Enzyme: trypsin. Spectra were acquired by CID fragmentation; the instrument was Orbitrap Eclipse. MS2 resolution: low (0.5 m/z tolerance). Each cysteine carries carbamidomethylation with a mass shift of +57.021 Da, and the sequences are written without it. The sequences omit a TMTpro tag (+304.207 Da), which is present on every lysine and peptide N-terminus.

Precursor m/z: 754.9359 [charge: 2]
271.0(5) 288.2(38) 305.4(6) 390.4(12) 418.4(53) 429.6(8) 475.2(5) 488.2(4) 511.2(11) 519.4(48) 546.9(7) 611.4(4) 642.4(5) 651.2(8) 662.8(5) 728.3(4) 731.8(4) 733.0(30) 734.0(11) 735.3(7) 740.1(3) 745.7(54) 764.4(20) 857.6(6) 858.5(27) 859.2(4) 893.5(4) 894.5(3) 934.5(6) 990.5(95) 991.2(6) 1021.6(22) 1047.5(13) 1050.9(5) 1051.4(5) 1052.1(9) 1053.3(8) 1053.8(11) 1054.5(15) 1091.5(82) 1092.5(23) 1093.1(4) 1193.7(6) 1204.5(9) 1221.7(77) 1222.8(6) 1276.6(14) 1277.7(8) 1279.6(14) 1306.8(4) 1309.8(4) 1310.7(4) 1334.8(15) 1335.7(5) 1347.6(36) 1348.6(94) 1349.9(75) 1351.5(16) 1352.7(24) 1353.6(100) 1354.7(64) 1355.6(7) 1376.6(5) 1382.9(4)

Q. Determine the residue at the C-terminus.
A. Arginine, symbol R.

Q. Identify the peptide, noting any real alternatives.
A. LTPELYAELR, very high, 99%

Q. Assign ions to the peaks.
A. 990.5: y8, 1091.5: y9, 1221.7: b8, 745.7: p-H2O++, 418.4: b1, 519.4: b2, 288.2: y2, 858.5: b5, 1021.6: b6, 764.4: y6, 1334.8: b9, 651.2: y5, 1193.7: a8, 1222.8: b8 iso1, 1335.7: b9 iso1, 488.2: y4, 728.3: b4-NH3, 893.5: y7

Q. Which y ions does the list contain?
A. y2, y4, y5, y6, y7, y8 and y9.

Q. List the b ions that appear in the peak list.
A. b1, b2, b5, b6, b8 and b9.

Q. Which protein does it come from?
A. Creatine kinase B-type (Ckb, Q04447), residues 34 to 43.

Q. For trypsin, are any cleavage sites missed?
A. Count: 0.